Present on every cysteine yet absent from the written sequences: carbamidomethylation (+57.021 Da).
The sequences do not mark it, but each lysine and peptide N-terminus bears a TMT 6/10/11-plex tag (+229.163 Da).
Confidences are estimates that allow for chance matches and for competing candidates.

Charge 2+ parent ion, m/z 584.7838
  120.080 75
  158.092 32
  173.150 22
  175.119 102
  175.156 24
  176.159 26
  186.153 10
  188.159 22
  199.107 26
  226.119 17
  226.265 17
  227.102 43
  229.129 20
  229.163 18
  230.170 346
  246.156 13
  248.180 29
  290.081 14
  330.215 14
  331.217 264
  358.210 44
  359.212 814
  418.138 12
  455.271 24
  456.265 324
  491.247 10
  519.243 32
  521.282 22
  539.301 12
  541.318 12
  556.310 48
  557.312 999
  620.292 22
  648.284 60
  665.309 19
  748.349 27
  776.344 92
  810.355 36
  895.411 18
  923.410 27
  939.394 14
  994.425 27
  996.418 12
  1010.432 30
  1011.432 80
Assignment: ECEQFAR [firm]
Formula: C46[13C]4H78N13[15N]O16S | Calculated monoisotopic mass: 1167.5545 Da | Intensity explained: 52% | Bonds covered: 6 of 6 | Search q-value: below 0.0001 | Protein: Exocyst complex component 6B (EXOC6B, Q9Y2D4) | Protein positions: 705-711 | Organism: Homo sapiens | Observed mass: 1167.553 Da | Order taken from the database: none
Assigned peaks:
120.080	imm F
158.092	y1-NH3+
175.119	y1+
229.129	y2-NH3+
230.170	whole tag
246.156	y2+
290.081	internal CE
331.217	a1+
359.212	b1+
418.138	internal CEQ
491.247	a2+
519.243	b2+
521.282	y4+
620.292	a3+
648.284	b3+
748.349	a4+
776.344	b4+
810.355	y6+
895.411	a5+
923.410	b5+

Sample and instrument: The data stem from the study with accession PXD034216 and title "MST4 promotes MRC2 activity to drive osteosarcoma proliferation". Species of origin: Homo sapiens. Proteolysis: trypsin. Acquisition details: instrument Orbitrap Fusion, fragmentation HCD.